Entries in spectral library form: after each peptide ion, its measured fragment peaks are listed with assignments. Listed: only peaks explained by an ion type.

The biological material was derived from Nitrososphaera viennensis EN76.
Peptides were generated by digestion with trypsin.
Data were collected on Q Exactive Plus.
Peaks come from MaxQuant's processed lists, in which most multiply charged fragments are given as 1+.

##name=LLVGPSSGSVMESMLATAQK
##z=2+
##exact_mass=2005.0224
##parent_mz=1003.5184
(147.113 96) = y1
(155.082 90) = internal GP
(157.097 84) = internal VG
(167.081 17) = internal PS-18
(173.092 16) = internal AT
(185.092 73) = internal PS
(199.180 616) = a2
(200.103 44) = internal AQ
(224.103 62) = internal GPS-18
(227.175 1000) = b2
(242.113 100) = internal GPS
(257.161 56) = y2-18
(258.144 146) = y2-17
(270.181 84) = internal LVG
(275.171 121) = y2
(301.150 32) = internal TAQ
(326.243 81) = b3
(329.146 45) = internal GPSS
(341.182 20) = internal VGPS
(346.208 254) = y3
(355.272 16) = a4
(383.265 91) = b4
(416.177 23) = internal PSSGS
(447.257 433) = y4
(500.282 13) = y5-18
(515.245 38) = internal PSSGSV
(518.293 348) = y5
(631.379 200) = y6
(636.377 16) = b7-18
(762.418 125) = y7
(798.439 19) = b9
(831.896 48) = y17-18^2+
(849.450 344) = y8
(879.494 27) = b10-18
(978.494 348) = y9
(1091.513 16) = y10-18
(1109.532 886) = y10
(1208.598 297) = y11
(1295.635 248) = y12
(1352.659 648) = y13
(1439.687 308) = y14
(1526.720 255) = y15
(1605.754 65) = y16-18
(1623.770 503) = y16
(1662.789 33) = y17-18
(1680.794 888) = y17
(1779.867 243) = y18
Estimated confidence: confident